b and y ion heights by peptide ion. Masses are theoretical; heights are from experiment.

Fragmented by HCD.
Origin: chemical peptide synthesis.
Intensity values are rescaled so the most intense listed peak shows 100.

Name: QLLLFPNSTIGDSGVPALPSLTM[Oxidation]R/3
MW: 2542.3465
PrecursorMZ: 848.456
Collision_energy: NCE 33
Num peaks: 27
175.119 9 y(1)
212.105 6 y(3)^2
242.150 12 b(2)
355.234 18 b(3)
360.689 7 y(6)^2
417.231 6 y(7)^2
423.202 2 y(3)
468.318 10 b(4)
501.276 15 y(9)^2
536.286 2 y(4)
615.386 13 b(5)
623.318 7 y(5)
712.439 1 b(6)
720.371 72 y(6)
826.482 3 b(7)
833.455 9 y(7)
904.492 9 y(8)
913.514 3 b(8)
1001.545 100 y(9)
1014.562 6 b(9)
1100.613 2 y(10)
1127.646 2 b(10)
1157.635 3 y(11)
1244.667 2 y(12)
1416.715 4 y(14)
1443.748 6 b(14)
1542.816 2 b(15)

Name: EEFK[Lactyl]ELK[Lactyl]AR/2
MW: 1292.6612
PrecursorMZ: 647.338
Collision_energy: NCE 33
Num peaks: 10
175.119 45 y(1)
246.156 22 y(2)
259.092 25 b(2)
444.761 8 y(6)^2
446.272 34 y(3)
518.295 8 y(7)^2
559.356 42 y(4)
688.399 100 y(5)
888.515 48 y(6)
1035.583 35 y(7)

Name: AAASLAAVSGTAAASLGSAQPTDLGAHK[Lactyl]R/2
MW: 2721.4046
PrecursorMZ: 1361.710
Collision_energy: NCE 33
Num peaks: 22
175.119 23 y(1)
214.119 10 b(3)
301.151 9 b(4)
375.235 9 y(2)
414.235 31 b(5)
485.272 33 b(6)
512.294 25 y(3)
556.309 43 b(7)
640.353 24 y(5)
655.377 24 b(8)
753.437 100 y(6)
1066.564 84 y(9)
1084.059 9 y(22)^2
1194.623 18 y(10)
1265.660 12 y(11)
1352.692 24 y(12)
1409.713 63 y(13)
1522.797 16 y(14)
1609.829 25 y(15)
1680.866 28 y(16)
1751.903 26 y(17)
1981.010 18 y(20)

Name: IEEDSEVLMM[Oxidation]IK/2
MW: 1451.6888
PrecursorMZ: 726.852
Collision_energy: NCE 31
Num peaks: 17
147.113 85 y(1)
243.134 100 b(2)
260.197 16 y(2)
372.177 32 b(3)
407.232 16 y(3)
538.273 49 y(4)
541.267 2 y(9)^2
574.235 5 b(5)
651.357 49 y(5)
670.310 11 y(11)^2
703.278 20 b(6)
750.425 20 y(6)
966.500 25 y(8)
1046.471 12 b(9)
1081.527 9 y(9)
1210.569 36 y(10)
1339.612 7 y(11)

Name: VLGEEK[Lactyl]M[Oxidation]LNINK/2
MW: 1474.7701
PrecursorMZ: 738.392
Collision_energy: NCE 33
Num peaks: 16
147.113 39 y(1)
213.160 56 b(2)
261.156 63 y(2)
270.181 21 b(3)
374.240 21 y(3)
399.224 7 b(4)
474.763 7 y(7)^2
488.283 37 y(4)
528.266 9 b(5)
601.367 24 y(5)
632.316 7 y(10)^2
748.402 34 y(6)
948.518 100 y(7)
1077.561 28 y(8)
1206.604 10 y(9)
1263.625 83 y(10)

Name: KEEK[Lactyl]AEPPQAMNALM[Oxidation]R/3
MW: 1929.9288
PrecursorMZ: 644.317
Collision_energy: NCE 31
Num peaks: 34
175.119 63 y(1)
258.145 21 b(2)
310.663 1 y(5)^2
322.154 9 y(2)
329.674 4 b(5)^2
387.187 16 b(3)
435.238 14 y(3)
442.722 12 b(7)^2
491.248 17 b(8)^2
506.276 25 y(4)
524.257 17 y(9)^2
555.277 19 b(9)^2
572.784 48 y(10)^2
587.304 20 b(4)
590.796 21 b(10)^2
620.318 62 y(5)
656.316 3 b(11)^2
658.341 17 b(5)
713.338 4 b(12)^2
748.856 1 b(13)^2
751.359 21 y(6)
772.882 2 y(13)^2
787.383 100 b(6)
822.396 39 y(7)
878.916 2 b(15)^2
884.436 19 b(7)
901.924 5 y(15)^2
950.455 14 y(8)
981.489 1 b(8)
1047.507 9 y(9)
1109.547 5 b(9)
1144.560 3 y(10)
1180.584 2 b(10)
1311.625 3 b(11)

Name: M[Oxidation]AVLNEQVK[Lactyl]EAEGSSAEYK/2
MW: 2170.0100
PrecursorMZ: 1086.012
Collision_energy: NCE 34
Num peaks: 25
147.113 8 y(1)
219.080 49 b(2)
310.176 18 y(2)
318.148 100 b(3)
431.232 9 b(4)
439.219 8 y(3)
471.214 5 y(9)^2
510.256 9 y(4)
545.275 11 b(5)
597.288 10 y(5)
674.318 9 b(6)
684.320 10 y(6)
685.328 4 y(12)^2
741.341 33 y(7)
802.376 3 b(7)
870.384 14 y(8)
901.445 4 b(8)
941.421 34 y(9)
1070.464 33 y(10)
1270.580 40 y(11)
1369.648 17 y(12)
1497.707 8 y(13)
1626.749 6 y(14)
1740.792 10 y(15)
1853.876 4 y(16)

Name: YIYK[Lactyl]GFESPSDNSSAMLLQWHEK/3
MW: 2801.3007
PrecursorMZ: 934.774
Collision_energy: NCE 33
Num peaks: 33
147.113 10 y(1)
276.155 20 y(2)
277.155 100 b(2)
364.180 51 y(5)^2
413.214 72 y(3)
440.218 16 b(3)
477.264 22 y(7)^2
599.294 70 y(4)
621.819 4 y(10)^2
640.334 13 b(4)
665.335 3 y(11)^2
697.356 6 b(5)
727.352 58 y(5)
779.870 3 y(13)^2
780.846 3 b(13)^2
840.436 77 y(6)
844.424 9 b(6)
871.912 47 y(15)^2
915.428 20 y(16)^2
953.520 63 y(7)
973.467 10 b(7)
979.949 3 y(17)^2
1060.499 12 b(8)
1081.994 15 y(19)^2
1084.561 59 y(8)
1155.598 40 y(9)
1242.630 43 y(10)
1329.662 30 y(11)
1443.705 17 y(12)
1558.732 6 y(13)
1645.764 10 y(14)
1742.817 29 y(15)
1829.849 5 y(16)

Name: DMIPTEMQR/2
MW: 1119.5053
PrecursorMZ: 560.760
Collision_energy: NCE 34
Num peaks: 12
175.119 9 y(1)
247.075 33 b(2)
303.178 2 y(2)
360.159 1 b(3)
381.184 18 y(6)^2
434.218 6 y(3)
437.726 1 y(7)^2
563.261 8 y(4)
664.308 14 y(5)
687.302 1 b(6)
761.361 100 y(6)
874.445 5 y(7)

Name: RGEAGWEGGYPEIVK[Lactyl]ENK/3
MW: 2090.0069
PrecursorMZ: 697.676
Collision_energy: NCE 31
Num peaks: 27
147.113 35 y(1)
261.156 28 y(2)
329.159 10 b(6)^2
390.198 12 y(3)
393.680 25 b(7)^2
414.210 22 b(4)
422.191 4 b(8)^2
450.702 5 b(9)^2
471.231 24 b(5)
514.785 97 y(8)^2
590.314 77 y(4)
596.316 14 y(9)^2
657.310 34 b(6)
751.357 10 b(14)^2
786.353 27 b(7)
802.467 39 y(6)
839.410 1 y(14)^2
843.374 4 b(8)
900.396 100 b(9)
931.509 14 y(7)
1028.562 78 y(8)
1063.459 81 b(10)
1191.626 1 y(9)
1248.647 2 y(10)
1289.555 1 b(12)
1305.668 7 y(11)
1501.707 2 b(14)

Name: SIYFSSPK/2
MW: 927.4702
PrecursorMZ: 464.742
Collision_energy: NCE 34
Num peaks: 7
147.113 100 y(1)
201.123 29 b(2)
244.166 63 y(2)
331.198 15 y(3)
418.230 20 y(4)
565.298 21 y(5)
728.361 47 y(6)

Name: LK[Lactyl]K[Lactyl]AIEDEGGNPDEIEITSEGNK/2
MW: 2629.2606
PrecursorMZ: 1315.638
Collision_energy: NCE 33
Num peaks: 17
314.207 99 b(2)
318.177 39 y(3)
447.220 17 y(4)
514.324 91 b(3)
534.252 57 y(5)
585.361 63 b(4)
635.299 100 y(6)
698.445 25 b(5)
748.384 45 y(7)
877.426 58 y(8)
877.428 58 b(15)^2
990.510 25 y(9)
1119.553 21 y(10)
1331.633 80 y(12)
1445.675 12 y(13)
1559.718 24 y(15)
1932.830 21 y(18)

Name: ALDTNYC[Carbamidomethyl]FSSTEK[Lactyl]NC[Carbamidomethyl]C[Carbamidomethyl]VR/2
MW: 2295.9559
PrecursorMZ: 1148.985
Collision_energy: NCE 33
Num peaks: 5
175.119 100 y(1)
185.128 98 b(2)
300.155 34 b(3)
678.309 33 b(6)
708.292 97 y(5)